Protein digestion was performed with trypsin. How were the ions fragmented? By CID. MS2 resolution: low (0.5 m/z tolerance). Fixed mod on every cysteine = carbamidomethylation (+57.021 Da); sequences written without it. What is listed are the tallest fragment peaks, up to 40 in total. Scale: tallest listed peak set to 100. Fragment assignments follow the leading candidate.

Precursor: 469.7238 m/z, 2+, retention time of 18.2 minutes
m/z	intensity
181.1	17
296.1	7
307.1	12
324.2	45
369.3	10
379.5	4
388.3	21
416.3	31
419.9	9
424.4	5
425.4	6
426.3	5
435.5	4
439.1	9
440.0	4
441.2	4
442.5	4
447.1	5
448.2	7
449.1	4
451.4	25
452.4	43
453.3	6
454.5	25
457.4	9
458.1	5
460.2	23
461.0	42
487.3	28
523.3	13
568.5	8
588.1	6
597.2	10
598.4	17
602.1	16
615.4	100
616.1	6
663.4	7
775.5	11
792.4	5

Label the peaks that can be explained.
mz,ion
296.1,a2
307.1,b2-NH3
324.2,b2
388.3,y7^2
416.3,y4
452.4,b3
453.3,b3 13C
461.0,parent-H2O^2
487.3,y5
523.3,b4
598.4,y6-NH3
615.4,y6
663.4,a6
775.5,y7
792.4,b7

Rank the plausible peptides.
YCQAPATK [firm]

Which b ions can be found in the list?
b2, b3, b4 and b7.

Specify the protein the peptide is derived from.
Putative formate dehydrogenase SAV2309 (SAV2309, Q931G2), residues 389 to 396.

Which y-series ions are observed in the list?
y4, y5, y6 and y7.